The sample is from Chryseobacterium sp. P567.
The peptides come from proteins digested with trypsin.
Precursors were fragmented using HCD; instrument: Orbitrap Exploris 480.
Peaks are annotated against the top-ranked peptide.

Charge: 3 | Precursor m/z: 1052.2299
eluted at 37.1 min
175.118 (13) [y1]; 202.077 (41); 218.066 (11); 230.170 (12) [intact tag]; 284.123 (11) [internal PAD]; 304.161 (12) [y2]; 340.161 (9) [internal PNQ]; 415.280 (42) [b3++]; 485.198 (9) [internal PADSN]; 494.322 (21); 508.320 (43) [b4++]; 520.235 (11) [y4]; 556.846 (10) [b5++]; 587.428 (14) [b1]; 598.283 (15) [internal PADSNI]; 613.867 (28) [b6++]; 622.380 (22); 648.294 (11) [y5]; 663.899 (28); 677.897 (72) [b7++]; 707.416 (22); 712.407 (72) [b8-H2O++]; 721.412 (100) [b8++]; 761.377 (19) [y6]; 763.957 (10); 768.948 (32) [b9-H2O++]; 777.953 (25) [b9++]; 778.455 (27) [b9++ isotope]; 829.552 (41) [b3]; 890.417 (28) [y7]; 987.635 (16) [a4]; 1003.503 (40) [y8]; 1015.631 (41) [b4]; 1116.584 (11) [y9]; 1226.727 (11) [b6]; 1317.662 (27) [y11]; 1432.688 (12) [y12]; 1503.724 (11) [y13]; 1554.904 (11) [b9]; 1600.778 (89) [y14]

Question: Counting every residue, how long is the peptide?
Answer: Its length is 23 residues.

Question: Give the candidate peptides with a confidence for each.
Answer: [TMT6plex]-K[TMT6plex]LEWPNQSLPADSNIIELQSEER
Reliability: 0.99

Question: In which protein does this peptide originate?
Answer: Catalase (EG352_02945, A0AAD0YTC7, Chryseobacterium indologenes), residues 514 to 536.